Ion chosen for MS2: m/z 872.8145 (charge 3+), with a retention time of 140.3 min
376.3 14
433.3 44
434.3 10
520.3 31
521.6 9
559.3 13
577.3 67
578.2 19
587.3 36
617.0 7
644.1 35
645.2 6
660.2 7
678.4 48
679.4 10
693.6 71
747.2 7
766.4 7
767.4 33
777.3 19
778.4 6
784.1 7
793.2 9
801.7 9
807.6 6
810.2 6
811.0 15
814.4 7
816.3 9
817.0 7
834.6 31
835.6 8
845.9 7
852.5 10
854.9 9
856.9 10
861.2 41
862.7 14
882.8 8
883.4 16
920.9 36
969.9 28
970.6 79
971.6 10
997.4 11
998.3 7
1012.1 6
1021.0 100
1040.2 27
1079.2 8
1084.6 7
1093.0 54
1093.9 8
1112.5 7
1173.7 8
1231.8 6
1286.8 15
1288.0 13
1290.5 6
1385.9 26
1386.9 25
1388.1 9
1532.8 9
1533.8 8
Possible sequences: {"(tmt)-LASNTTQDLLVFSYGVTGSGK(tmt)": 0.99}
Elemental formula: C111[13C]8H192N26[15N]2O37
Calculated mass: 2615.4212 Da
Precursor error: +0.2 ppm
Matched intensity: 71%
Cleavages seen: 12 of 20
Taxon: Paratrimastix pyriformis
Measured neutral mass: 2615.422 Da
Residues whose order the peaks leave open: L1-L9
Peak annotations:
- y1, 376.3
- y2, 433.3
- y3, 520.3
- y4, 577.3
- y5, 678.4
- y6, 777.3
- y7, 834.6
- y8, 997.4
- y9, 1084.6
- y10, 1231.8
- b9, 1173.7
- b10, 1286.8
- b10^2, 644.1
- b11, 1385.9
- b11^2, 693.6
- b12, 1532.8
- b12^2, 767.4
- b15^2, 920.9
- b16^2, 969.9
- b17^2, 1021.0
- b19^2, 1093.0
- y4-H2O, 559.3
- b13-H2O^2, 801.7
- b18-H2O^2, 1040.2
- b9^2 or a4, 587.3
- y2 iso1, 434.3
- y4 iso1, 578.2
- y5 iso1, 679.4
- y6 iso1, 778.4
- y7 iso1, 835.6
- y8 iso1, 998.3
- b10 iso1, 1288.0
- b11 iso1, 1386.9
- b12 iso1, 1533.8

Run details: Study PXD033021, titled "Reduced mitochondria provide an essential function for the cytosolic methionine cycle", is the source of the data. The sample was taken from Paratrimastix pyriformis. The sample: material: cells; tmt channels: differential centrifugation subcellular fractions (LOPIT). Digestion was done with trypsin. Setup: Orbitrap Fusion, CID. Expect fragment mass errors of up to 0.5 m/z.